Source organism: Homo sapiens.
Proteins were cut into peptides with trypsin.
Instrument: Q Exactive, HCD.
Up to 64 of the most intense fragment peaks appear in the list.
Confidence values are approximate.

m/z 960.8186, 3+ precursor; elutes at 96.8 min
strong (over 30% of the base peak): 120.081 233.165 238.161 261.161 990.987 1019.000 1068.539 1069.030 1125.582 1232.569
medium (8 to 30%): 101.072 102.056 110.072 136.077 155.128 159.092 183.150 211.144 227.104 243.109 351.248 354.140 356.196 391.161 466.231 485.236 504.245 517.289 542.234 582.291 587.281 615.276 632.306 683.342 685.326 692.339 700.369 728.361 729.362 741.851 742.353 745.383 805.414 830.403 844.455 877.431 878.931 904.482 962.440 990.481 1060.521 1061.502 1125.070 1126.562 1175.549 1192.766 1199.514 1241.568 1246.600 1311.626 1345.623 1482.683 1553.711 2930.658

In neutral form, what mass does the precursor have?
Evaluating 3 × (m/z − 1.00728) gives 2879.434 Da.

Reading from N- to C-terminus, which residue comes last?
Arginine (R)

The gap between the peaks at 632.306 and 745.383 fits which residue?
They sit 113.077 apart, and that matches leucine or isoleucine (L/I) (residue mass 113.084).

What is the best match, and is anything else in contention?
#1 LFENQLVGPESIAHIGDVMFTGTADGR(+6.02) - 99%

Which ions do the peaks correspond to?
- 101.072: immonium Q
- 102.056: immonium E
- 110.072: immonium H
- 120.081: immonium F
- 227.104: int(PE)
- 233.165: a(2)
- 238.161: y(2)
- 243.109: int(NQ)
- 261.161: b(2)
- 391.161: int(FEN)
- 485.236: int(ENQL)
- 504.245: b(4)
- 582.291: y(6)
- 615.276: b(5)-NH3
- 632.306: b(5)
- 683.342: y(7)
- 728.361: b(6)-NH3
- 741.851: y(14)++
- 742.353: y(14)++ M+1
- 745.383: b(6)
- 830.403: y(8)
- 844.455: b(7)
- 877.431: y(17)++
- 990.481: y(19)++
- 990.987: y(19)++ M+1
- 1019.000: y(20)++
- 1060.521: y(10)
- 1068.539: y(21)++
- 1125.070: y(22)++
- 1175.549: y(11)
- 1232.569: y(12)
- 1482.683: y(14)

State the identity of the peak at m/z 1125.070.
At m/z 1125.070 the ion is y(22)++, which denotes the last 22 residues (LVGPESIAHIGDVMFTGTADGR), charge 2+.

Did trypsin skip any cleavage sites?
No missed sites.

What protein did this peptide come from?
Adipocyte plasma membrane-associated protein (APMAP, Q9HDC9), residues 94 to 120.